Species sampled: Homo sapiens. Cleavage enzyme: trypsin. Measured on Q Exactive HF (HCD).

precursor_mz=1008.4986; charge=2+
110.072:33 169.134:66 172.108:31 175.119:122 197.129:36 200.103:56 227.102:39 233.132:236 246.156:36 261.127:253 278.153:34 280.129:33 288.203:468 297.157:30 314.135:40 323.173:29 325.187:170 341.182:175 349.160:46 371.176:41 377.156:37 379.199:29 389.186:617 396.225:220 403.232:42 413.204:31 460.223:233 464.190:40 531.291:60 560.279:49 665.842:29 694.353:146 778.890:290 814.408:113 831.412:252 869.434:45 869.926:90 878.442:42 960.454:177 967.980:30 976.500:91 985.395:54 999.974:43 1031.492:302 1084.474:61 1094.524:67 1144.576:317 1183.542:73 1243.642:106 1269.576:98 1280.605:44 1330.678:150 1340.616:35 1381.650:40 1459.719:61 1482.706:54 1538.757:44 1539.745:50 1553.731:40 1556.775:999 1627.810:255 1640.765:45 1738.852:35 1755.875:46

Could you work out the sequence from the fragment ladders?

The precursor has m/z 1008.4986 and charge 2+, which gives a neutral mass of 2014.983 Da.

The y ions, taken from the C-terminus, build up from water plus a proton (19.018):
y1 175.119: +156.101 = R
y2 288.203: +113.084 = L/I
y3 403.232: +115.029 = D
y4 531.291: +128.059 = Q
y5 694.353: +163.062 = Y
y6 831.412: +137.059 = H
y7 960.454: +129.042 = E
y8 1031.492: +71.038 = A
y9 1144.576: +113.084 = L/I
y10 1243.642: +99.066 = V
y11 1330.678: +87.036 = S
y12 1459.719: +129.041 = E
y13 1556.775: +97.056 = P
y14 1627.810: +71.035 = A
y15 1755.875: +128.065 = Q
From the final y ion to the full peptide (MH+): 260.11 = a gap, perhaps L/I + M(+15.99), or P + Y

The b ions, taken from the N-terminus, build up from a proton (1.007):
b2 261.127: +260.120 = a gap, perhaps L/I + M(+15.99), or P + Y
b3 389.186: +128.059 = Q
b4 460.223: +71.037 = A

Reading, N- to C-terminus: <260.120>QAPESVLAEHYQDLR (unresolved stretches are given as masses). L stands for leucine or isoleucine, which have the same mass.

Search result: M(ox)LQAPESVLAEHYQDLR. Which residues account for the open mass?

Gap 260.120 -> M(ox)L (260.119)
Total: 2014.978 Da calculated, 2014.983 Da from the precursor.

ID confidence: very strong
Fragment assignments: 1556.775 y13 | 389.186 b3 | 288.203 y2 | 1144.576 y9 | 1031.492 y8 | 778.890 y13^2+ | 1627.810 y14 | 261.127 b2 | 831.412 y6 | 233.132 a2 | 460.223 b4 | 396.225 b4-CH4SO | 960.454 y7 | 325.187 b3-CH4SO | 1330.678 y11 | 694.353 y5 | 175.119 y1 | 814.408 y14^2+ | 1243.642 y10 | 976.500 precursor-CH4SO^2+ | 869.926 y15-NH3^2+ | 1459.719 y12 | 531.291 y4 | 200.103 int. QA | 1539.745 y13-NH3 | 1755.875 y15 | 869.434 y15-H2O^2+ | 1538.757 y13-H2O | 878.442 y15^2+ | 403.232 y3 | 371.176 b3-H2O | 314.135 int. PES | 227.102 int. PE | 197.129 b2-CH4SO | 1738.852 y15-NH3 | 110.072 immonium H | 413.204 int. PESV | 172.108 int. QA-CO | 297.157 int. QAP | 665.842 y11^2+